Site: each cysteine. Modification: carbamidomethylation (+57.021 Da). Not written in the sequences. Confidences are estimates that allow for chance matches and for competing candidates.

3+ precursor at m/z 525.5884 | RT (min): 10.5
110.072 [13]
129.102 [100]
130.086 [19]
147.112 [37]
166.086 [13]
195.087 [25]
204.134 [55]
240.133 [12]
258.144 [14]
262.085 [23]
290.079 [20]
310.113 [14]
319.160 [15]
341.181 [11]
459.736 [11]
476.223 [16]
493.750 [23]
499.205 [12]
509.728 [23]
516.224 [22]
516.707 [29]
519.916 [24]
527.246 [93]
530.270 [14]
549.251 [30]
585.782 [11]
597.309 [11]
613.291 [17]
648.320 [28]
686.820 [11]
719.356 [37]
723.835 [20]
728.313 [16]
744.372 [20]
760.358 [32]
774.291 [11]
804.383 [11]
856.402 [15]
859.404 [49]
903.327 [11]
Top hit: KEEEPDKAVTEDGK
Assignment confidence: 99%
Also possible: nothing close
Modified residues: none
Elemental formula: C65H107N17O28
Explained intensity: 51%
From protein: Pre-mRNA-splicing factor ATP-dependent RNA helicase PRP16 (DHX38, Q92620)
Position in protein: 483-496
Neutral mass: 1573.743 Da
Stretches of unproven order: P5-D6, T10-E11
Assignments:
147.112: y(1)
204.134: y(2)
319.160: y(3)
549.251: y(5)
648.320: y(6)
719.356: y(7)
530.270: y(10) 2+
723.835: y(13) 2+
258.144: b(2)
516.224: b(4)
728.313: b(6)
856.402: b(7)
129.102: y(1)-H2O
130.086: y(1)-NH3
585.782: y(11)-H2O 2+
240.133: b(2)-H2O
499.205: b(4)-NH3
519.916: precursor-NH3 3+
341.181: internal PDK

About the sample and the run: The sample was taken from Homo sapiens. Conditions of this sample: strain: K562; treatment: none (nuclear proteome); extract: nuclear extract, FASP digest; method: label-free, SAX fractionation; fraction: SAX pH 6. The digesting enzyme was trypsin. The fragmentation method was HCD.